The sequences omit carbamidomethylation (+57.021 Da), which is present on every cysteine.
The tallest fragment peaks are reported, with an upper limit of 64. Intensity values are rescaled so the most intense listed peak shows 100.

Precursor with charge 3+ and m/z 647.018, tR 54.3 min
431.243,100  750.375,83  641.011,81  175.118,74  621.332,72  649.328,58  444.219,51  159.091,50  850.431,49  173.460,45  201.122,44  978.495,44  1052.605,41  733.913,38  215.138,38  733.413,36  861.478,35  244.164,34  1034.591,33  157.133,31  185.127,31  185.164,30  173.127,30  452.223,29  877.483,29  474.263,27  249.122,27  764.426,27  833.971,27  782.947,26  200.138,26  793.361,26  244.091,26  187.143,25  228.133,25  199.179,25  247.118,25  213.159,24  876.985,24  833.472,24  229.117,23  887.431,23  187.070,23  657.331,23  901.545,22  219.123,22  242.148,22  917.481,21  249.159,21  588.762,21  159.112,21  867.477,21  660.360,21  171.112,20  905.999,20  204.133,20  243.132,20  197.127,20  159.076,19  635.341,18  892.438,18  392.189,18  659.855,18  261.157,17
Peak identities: 175.118 y1 +R, 474.263 y4 +LAD, 621.332 y5 +F, 750.375 y6 +E, 887.431 y7 +H, 444.219 y7²⁺, 733.413 y12²⁺, 782.947 y13²⁺ +V, 833.472 y14²⁺ +T, 876.985 y15²⁺ +S, 187.070 b2 +EG, 1052.605 b10, 659.855 b12²⁺ +HE, 1034.591 b10-H2O, 159.076 a2, 641.011 parent-H2O³⁺, 660.360 b12²⁺+i, 733.913 y12²⁺+i, 833.971 y14²⁺+i, 877.483 y15²⁺+i
Possible sequences:
1. EGSTVVRPLLHEFLADR - near certain
Mods: none
Theoretical neutral mass: 1938.0323 Da
Bond coverage: 9 of 16
Measured neutral mass: 1938.032 Da
Order not shown by the fragments: E1-G2, V6-L10, L14-D16

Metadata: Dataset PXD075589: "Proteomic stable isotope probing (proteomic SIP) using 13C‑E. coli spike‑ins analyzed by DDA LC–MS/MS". Enzymatic digestion was performed using trypsin. Mass spectrometer Orbitrap Fusion, fragmentation HCD.